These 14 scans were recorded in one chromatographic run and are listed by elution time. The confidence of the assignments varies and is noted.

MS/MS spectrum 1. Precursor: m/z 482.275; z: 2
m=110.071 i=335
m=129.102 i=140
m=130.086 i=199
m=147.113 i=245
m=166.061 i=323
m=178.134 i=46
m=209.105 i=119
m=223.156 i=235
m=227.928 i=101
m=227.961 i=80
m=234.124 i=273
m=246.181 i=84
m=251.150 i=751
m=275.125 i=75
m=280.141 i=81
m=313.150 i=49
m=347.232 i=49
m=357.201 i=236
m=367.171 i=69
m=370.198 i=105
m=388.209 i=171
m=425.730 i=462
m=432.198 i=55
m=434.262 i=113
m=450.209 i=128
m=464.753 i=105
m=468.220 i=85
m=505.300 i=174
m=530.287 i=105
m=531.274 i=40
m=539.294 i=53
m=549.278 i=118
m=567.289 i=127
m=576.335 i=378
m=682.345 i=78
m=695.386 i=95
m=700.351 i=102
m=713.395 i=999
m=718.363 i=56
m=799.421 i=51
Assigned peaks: 110.071 = immonium H | 129.102 = y1-H2O | 130.086 = y1-NH3 | 147.113 = y1 | 209.105 = internal HA | 223.156 = a2 | 246.181 = y2 | 251.150 = b2 | 275.125 = internal HH | 280.141 = internal HAA | 347.232 = y3 | 357.201 = y7²⁺ | 367.171 = internal HAAS | 370.198 = b3-H2O | 388.209 = b3 | 425.730 = y8²⁺ | 434.262 = y4 | 505.300 = y5 | 530.287 = b5 | 576.335 = y6 | 695.386 = y7-H2O | 700.351 = b7-H2O | 713.395 = y7 | 718.363 = b7 | 799.421 = b8-H2O
Top candidate: LHHAASTVK - confident

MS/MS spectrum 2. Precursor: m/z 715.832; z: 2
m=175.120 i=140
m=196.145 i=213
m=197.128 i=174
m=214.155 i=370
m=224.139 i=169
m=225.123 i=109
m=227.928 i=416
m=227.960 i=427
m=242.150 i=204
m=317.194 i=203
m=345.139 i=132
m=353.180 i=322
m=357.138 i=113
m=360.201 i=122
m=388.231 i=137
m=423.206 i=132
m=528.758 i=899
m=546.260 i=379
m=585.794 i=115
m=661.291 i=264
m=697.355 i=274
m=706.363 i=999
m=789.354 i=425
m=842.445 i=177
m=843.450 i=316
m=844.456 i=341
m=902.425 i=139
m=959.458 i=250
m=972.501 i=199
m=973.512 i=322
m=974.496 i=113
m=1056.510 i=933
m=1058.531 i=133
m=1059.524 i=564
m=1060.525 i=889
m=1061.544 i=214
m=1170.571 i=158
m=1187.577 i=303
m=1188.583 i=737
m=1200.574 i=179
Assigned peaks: 175.120 = y1 | 357.138 = b4-H2O | 360.201 = y3 | 528.758 = y10²⁺ | 546.260 = y5 | 661.291 = y6 | 789.354 = y7 | 902.425 = y8 | 959.458 = y9 | 1056.510 = y10 | 1200.574 = y12
Top candidate: ETGSPGLQN(deam)GEGQR - confident

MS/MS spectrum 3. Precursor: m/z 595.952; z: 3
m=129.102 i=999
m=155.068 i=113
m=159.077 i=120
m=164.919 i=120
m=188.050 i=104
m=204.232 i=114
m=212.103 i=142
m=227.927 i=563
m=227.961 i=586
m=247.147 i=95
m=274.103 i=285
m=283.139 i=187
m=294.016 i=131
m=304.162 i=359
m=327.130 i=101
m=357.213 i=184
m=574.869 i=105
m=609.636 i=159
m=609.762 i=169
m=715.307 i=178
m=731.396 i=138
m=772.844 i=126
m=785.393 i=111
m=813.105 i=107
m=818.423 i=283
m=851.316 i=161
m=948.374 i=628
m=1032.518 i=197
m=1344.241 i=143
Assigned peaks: 283.139 = internal PNA | 304.162 = y2 | 327.130 = internal DPN | 357.213 = b3 | 609.762 = y10²⁺ | 715.307 = y12²⁺ | 772.844 = y13²⁺ | 851.316 = y6 | 948.374 = y7
Top candidate: IKDPNAAKPDDW(ox)DER - doubtful

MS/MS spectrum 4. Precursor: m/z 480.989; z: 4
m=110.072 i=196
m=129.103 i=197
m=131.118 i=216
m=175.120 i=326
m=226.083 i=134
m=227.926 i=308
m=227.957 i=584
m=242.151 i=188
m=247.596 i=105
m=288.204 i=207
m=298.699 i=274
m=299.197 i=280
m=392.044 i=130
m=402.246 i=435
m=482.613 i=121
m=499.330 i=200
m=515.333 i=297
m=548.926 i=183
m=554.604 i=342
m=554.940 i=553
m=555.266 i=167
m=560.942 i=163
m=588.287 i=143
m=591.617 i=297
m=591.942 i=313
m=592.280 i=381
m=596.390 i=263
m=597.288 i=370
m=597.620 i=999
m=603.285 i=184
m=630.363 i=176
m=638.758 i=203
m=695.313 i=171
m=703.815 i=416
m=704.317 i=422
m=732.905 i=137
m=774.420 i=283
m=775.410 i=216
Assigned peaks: 110.072 = immonium H | 175.120 = y1 | 242.151 = b2 | 288.204 = y2 | 402.246 = y3 | 515.333 = y4 | 588.287 = b4 | 603.285 = y14³⁺ | 630.363 = y5 | 695.313 = b11-NH3²⁺ | 703.815 = b11²⁺ | 704.317 = b11²⁺ 13C | 774.420 = y7
Top candidate: LQQW(diox)HREHGSDLNLR - leaning

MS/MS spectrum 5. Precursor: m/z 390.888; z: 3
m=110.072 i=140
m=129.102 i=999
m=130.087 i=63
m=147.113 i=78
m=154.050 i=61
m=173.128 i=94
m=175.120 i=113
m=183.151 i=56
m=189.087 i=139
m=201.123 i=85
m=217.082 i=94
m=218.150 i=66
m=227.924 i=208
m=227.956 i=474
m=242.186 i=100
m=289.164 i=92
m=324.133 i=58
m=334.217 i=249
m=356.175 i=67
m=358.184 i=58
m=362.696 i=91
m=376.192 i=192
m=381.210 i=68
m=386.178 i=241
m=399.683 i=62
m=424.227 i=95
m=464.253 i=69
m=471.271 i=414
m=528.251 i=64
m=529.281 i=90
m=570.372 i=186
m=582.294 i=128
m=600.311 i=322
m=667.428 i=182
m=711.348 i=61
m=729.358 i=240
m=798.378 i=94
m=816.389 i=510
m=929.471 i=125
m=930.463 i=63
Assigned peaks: 175.120 = y1 | 242.186 = b2 | 289.164 = y3 | 356.175 = y7-H2O²⁺ | 358.184 = y4 | 471.271 = y5 | 529.281 = y10²⁺ | 582.294 = y6-H2O | 600.311 = y6 | 711.348 = y7-H2O | 729.358 = y7 | 798.378 = y8-H2O | 816.389 = y8 | 929.471 = y9
Top candidate: LKLSEELS(-h2o)GGR - leaning; or LKLSEE(-h2o)LSGGR - doubtful

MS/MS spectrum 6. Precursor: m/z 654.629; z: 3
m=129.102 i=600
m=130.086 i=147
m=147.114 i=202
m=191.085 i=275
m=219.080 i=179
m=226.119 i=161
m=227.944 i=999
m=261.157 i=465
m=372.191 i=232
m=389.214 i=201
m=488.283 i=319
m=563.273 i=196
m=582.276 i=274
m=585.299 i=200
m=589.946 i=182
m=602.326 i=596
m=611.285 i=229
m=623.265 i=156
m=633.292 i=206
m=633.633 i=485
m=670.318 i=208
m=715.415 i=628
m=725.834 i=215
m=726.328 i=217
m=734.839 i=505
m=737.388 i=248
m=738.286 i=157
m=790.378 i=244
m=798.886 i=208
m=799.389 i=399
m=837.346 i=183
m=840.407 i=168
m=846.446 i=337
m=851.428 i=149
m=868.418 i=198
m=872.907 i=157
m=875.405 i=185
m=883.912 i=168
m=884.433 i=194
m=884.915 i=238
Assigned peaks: 129.102 = y1-H2O | 130.086 = y1-NH3 | 147.114 = y1 | 191.085 = a2 | 219.080 = b2 | 261.157 = y2 | 372.191 = y3-NH3 | 389.214 = y3 | 488.283 = y4 | 563.273 = y9²⁺ | 585.299 = y5-NH3 | 602.326 = y5 | 670.318 = y11²⁺ | 715.415 = y6 | 725.834 = y12-H2O²⁺ | 726.328 = y12-NH3²⁺ | 734.839 = y12²⁺ | 790.378 = y13-NH3²⁺ | 798.886 = y13²⁺ | 799.389 = y13²⁺ 13C | 837.346 = b7 | 846.446 = y7
Top candidate: MSM(ox)KEVDEQMLNVQNK + a sodium ion in place of a proton (+21.982 Da) (site open) - leaning; or M(ox)SMKEVDEQMLNVQNK and a sodium ion in place of a proton (+21.982 Da), position not fixed by the fragments - doubtful

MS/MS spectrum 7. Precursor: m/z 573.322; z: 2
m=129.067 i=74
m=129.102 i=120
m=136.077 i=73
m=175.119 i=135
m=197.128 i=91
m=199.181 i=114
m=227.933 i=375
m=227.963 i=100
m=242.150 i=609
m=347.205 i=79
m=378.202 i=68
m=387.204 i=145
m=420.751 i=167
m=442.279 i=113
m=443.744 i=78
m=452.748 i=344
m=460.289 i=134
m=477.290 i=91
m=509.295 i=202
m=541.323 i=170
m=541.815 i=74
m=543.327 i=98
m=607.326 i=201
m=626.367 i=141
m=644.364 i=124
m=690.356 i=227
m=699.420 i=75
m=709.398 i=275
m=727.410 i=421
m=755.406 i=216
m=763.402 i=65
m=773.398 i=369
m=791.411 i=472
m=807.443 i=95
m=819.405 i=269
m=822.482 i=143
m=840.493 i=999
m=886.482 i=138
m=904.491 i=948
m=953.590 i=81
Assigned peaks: 129.067 = b2 | 175.119 = y1 | 242.150 = b3 | 347.205 = y3 | 387.204 = y7-H2O²⁺ | 420.751 = y8-CH4SO²⁺ | 442.279 = y4-H2O | 443.744 = y8-H2O²⁺ | 452.748 = y8²⁺ | 460.289 = y4 | 477.290 = y9-CH4SO²⁺ | 509.295 = y9²⁺ | 541.323 = precursor-CH4SO²⁺ | 543.327 = y5-CH4SO | 607.326 = y5 | 626.367 = y6-CH4SO | 690.356 = y6 | 727.410 = y7-CH4SO | 773.398 = y7-H2O | 791.411 = y7 | 840.493 = y8-CH4SO | 886.482 = y8-H2O | 904.491 = y8
Top candidate: GAILTT(-h2o)M(ox)LATR - fairly confident

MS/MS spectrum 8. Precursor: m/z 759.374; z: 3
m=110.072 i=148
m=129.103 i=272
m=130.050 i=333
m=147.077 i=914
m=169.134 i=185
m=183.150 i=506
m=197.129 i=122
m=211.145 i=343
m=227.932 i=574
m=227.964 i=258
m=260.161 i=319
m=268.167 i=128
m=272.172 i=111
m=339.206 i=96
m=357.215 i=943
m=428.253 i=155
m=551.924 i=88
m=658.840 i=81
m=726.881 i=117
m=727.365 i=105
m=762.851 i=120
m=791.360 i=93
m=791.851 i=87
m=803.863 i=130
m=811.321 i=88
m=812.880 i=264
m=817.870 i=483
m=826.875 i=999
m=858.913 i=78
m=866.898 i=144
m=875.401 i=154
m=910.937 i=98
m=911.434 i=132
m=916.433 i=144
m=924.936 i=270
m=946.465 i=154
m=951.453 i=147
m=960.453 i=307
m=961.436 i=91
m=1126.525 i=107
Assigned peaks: 110.072 = immonium H | 130.050 = y1-NH3 | 147.077 = y1 | 169.134 = internal PV-CO | 183.150 = internal PL-CO | 197.129 = internal PV | 211.145 = internal PL | 260.161 = y2 | 268.167 = internal APV | 339.206 = y3-H2O | 357.215 = y3 | 428.253 = y4 | 762.851 = b12²⁺ | 791.360 = b13²⁺ | 817.870 = b14-H2O²⁺ | 826.875 = b14²⁺ | 866.898 = b15-NH3²⁺ | 875.401 = b15²⁺ | 916.433 = b16-NH3²⁺ | 924.936 = b16²⁺ | 951.453 = b17-H2O²⁺ | 960.453 = b17²⁺
Top candidate: EGKWQNVHFHC(pam)SGAPVAPLQ - doubtful

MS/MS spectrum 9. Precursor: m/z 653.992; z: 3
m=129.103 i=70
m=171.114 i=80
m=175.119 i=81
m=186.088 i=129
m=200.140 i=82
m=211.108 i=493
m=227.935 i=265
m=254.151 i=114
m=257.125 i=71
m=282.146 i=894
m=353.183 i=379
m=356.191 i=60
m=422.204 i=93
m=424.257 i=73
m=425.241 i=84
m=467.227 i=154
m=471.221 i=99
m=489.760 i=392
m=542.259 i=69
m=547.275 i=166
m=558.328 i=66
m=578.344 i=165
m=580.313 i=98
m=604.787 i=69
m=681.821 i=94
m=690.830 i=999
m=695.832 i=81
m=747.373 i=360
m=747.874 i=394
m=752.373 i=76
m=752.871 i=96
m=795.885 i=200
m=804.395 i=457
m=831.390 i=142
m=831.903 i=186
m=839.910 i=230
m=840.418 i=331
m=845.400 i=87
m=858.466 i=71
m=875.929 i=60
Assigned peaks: 175.119 = y1 | 186.088 = internal AN | 211.108 = b2 | 254.151 = a3 | 257.125 = internal AAN | 282.146 = b3 | 353.183 = b4 | 425.241 = y7²⁺ | 467.227 = b5 | 489.760 = y8²⁺ | 547.275 = y9²⁺ | 578.344 = y5 | 580.313 = b6 | 604.787 = y10²⁺ | 681.821 = y12-H2O²⁺ | 690.830 = y12²⁺ | 747.373 = y13²⁺ | 747.874 = y13²⁺ 13C | 795.885 = y14-NH3²⁺ | 804.395 = y14²⁺ | 839.910 = y15²⁺ | 840.418 = y15²⁺ 13C
Top candidate: IN(-nh3)AANIATDDERDKFAGR - leaning

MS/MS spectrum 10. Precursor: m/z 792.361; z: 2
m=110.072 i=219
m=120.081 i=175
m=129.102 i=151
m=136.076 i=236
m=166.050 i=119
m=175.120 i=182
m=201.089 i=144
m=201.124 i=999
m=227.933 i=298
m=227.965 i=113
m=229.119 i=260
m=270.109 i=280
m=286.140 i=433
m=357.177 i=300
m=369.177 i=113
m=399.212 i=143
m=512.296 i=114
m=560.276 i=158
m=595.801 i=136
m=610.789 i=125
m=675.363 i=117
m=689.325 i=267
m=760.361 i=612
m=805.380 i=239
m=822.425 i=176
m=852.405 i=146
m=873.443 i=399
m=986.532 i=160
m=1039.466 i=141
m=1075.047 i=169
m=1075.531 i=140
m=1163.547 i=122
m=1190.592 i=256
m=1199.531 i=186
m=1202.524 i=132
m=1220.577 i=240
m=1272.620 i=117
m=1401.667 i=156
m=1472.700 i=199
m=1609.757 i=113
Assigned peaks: 110.072 = immonium H | 120.081 = immonium F | 136.076 = immonium Y | 175.120 = y1 | 201.089 = b2 | 270.109 = internal PGD | 399.212 = y3 | 512.296 = y4 | 610.789 = y10²⁺ | 675.363 = y5 | 822.425 = y6 | 1220.577 = y10
Top candidate: EAYPGDEFYLHSR - leaning

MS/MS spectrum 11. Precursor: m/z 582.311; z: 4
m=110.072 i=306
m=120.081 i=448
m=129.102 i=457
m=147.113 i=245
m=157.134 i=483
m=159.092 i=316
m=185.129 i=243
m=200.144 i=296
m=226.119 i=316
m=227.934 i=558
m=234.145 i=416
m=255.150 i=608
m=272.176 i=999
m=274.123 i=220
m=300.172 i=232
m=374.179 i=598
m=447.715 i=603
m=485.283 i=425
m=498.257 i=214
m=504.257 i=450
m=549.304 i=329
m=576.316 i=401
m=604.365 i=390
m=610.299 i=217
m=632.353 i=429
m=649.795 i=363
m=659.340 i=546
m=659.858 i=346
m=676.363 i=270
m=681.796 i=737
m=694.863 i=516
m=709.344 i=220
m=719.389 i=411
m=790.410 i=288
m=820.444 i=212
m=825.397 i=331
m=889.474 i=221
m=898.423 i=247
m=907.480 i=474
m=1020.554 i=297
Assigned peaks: 110.072 = immonium H | 120.081 = immonium F | 129.102 = y1-H2O | 147.113 = y1 | 159.092 = immonium W | 272.176 = a2 | 300.172 = b2 | 604.365 = y5 | 610.299 = internal PQQNAA | 632.353 = y11-NH3²⁺ | 676.363 = y18³⁺ | 719.389 = y6 | 820.444 = y7 | 889.474 = y8-H2O | 907.480 = y8 | 1020.554 = y9
Top candidate: WLPQQNAAHFLLSTN(deam)DKTIK - fairly confident

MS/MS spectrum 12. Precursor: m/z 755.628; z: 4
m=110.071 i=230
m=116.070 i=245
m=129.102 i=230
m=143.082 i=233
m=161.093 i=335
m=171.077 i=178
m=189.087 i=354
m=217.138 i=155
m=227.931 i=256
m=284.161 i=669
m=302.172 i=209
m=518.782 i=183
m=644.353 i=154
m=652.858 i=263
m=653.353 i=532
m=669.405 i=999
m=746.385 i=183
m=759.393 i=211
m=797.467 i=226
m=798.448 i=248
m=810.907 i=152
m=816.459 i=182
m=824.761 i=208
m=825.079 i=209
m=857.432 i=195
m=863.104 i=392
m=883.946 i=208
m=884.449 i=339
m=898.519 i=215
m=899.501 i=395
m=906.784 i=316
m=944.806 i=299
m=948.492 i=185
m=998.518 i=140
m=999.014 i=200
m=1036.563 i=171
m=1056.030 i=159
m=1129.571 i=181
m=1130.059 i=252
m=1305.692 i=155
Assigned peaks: 110.071 = immonium H | 161.093 = a2 | 171.077 = b2-H2O | 189.087 = b2 | 284.161 = b3-H2O | 302.172 = b3 | 518.782 = y9²⁺ | 644.353 = y12-H2O²⁺ | 653.353 = y12²⁺ | 669.405 = y6 | 746.385 = y14²⁺ | 798.448 = y7 | 810.907 = y15²⁺ | 824.761 = y22³⁺ | 863.104 = y23³⁺ | 884.449 = y16²⁺ | 899.501 = y8 | 906.784 = y24³⁺ | 948.492 = y17²⁺ | 999.014 = y18²⁺ | 1036.563 = y9 | 1056.030 = y19²⁺ | 1129.571 = y20²⁺ | 1305.692 = y12
Top candidate: STLMDTLFNTKFEGEPATHTQ(deam)PGVQLR - fairly confident

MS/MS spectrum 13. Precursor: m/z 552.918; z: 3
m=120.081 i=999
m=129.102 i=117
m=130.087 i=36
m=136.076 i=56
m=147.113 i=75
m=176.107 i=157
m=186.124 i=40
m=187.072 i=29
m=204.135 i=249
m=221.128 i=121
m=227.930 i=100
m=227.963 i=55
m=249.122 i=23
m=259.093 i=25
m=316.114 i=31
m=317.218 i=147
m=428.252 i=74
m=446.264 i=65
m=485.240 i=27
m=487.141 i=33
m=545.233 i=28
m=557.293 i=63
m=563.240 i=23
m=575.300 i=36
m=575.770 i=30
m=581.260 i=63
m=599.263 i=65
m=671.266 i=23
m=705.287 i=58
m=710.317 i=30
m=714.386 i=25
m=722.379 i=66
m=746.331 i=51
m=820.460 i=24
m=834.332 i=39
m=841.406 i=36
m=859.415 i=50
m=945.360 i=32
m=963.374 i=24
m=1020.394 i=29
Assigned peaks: 120.081 = immonium F | 129.102 = y1-H2O | 130.087 = y1-NH3 | 136.076 = immonium Y | 147.113 = y1 | 186.124 = y2-H2O | 204.135 = y2 | 221.128 = a2 | 249.122 = b2 | 259.093 = internal EE | 317.218 = y3 | 428.252 = y4-H2O | 446.264 = y4 | 485.240 = y8-H2O²⁺ | 575.770 = y9²⁺ | 599.263 = y5 | 746.331 = y6 | 841.406 = y7-H2O | 859.415 = y7
Top candidate: FTEEYQLFEELGK, carrying an aluminium ion in place of three protons (+23.958 Da) at an undetermined site - fairly confident

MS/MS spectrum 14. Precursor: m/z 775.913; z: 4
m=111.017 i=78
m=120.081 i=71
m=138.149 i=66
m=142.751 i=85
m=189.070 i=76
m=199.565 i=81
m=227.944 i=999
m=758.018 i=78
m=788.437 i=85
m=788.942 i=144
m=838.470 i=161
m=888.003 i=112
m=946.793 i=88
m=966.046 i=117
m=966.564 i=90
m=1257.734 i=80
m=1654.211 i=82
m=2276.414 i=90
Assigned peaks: 120.081 = immonium F | 189.070 = b2 | 788.942 = y14²⁺ | 838.470 = y15²⁺ | 888.003 = y16²⁺ | 966.046 = y18²⁺ | 1257.734 = y11
Top candidate: GMSLNLEPDNVGVVVFGN(deam)DKLIKEGDIVK - leaning

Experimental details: The study covers Mus musculus and Heterocephalus glaber. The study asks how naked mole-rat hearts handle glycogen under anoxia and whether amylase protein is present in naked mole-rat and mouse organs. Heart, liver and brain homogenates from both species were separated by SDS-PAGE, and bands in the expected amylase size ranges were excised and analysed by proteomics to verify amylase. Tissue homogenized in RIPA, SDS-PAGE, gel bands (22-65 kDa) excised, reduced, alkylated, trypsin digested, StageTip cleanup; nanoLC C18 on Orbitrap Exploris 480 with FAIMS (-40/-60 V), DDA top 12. Peptides were generated by digestion with trypsin. Recorded with HCD fragmentation (instrument: Orbitrap Exploris 480).